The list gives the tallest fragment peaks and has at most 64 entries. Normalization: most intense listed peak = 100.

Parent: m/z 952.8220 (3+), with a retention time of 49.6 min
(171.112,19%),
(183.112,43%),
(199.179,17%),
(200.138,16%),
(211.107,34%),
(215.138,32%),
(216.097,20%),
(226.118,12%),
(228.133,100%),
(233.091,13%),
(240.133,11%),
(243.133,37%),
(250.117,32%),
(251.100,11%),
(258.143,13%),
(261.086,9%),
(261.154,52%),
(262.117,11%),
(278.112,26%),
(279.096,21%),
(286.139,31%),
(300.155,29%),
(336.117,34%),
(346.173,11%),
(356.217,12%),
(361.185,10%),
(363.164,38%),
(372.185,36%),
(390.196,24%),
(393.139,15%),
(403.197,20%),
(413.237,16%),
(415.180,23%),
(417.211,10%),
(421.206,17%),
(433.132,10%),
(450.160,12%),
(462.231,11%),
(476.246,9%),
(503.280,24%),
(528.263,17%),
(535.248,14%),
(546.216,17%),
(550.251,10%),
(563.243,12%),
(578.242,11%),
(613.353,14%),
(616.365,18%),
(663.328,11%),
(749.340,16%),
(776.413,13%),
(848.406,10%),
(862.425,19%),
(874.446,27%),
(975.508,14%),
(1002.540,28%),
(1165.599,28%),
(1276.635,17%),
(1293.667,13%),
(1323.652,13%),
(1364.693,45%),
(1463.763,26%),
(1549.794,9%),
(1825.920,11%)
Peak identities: 200.138 [a2], 211.107 [b2-NH3], 228.133 [b2], 261.154 [y2], 286.139 [int. DGI], 300.155 [int. GIE], 336.117 [int. YDG], 356.217 [int. IEI], 361.185 [int. NFV], 363.164 [int. TNF], 372.185 [y3-H2O], 390.196 [y3], 393.139 [int. NYD], 403.197 [int. YKE-H2O], 413.237 [int. GIEI], 415.180 [int. DGIE], 421.206 [int. YKE], 450.160 [int. NYDG], 462.231 [int. TNFV], 476.246 [int. ITNF], 503.280 [y4], 535.248 [a5], 546.216 [b5-NH3], 550.251 [int. YKEE], 563.243 [b5], 616.365 [y5], 874.446 [y7], 1002.540 [y8], 1165.599 [y9], 1276.635 [y10-NH3], 1293.667 [y10], 1364.693 [y11], 1463.763 [y12], 1825.920 [y15]
Peptide matches:
1. INYDGIEIITNFVAQYKEELIENK (near certain)
Modifications: none | Backbone bonds with an ion: 13 of 23 | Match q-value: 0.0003 | Species: Flavobacterium johnsoniae | Measured neutral mass: 2855.444 Da

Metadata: The sample comes from Flavobacterium johnsoniae UW101. Experimental condition: strain: UW101; material: soluble fraction; extract: SDS-PAGE gel bands, trypsin digest. The sample was digested using trypsin. The instrument was Orbitrap Fusion Lumos.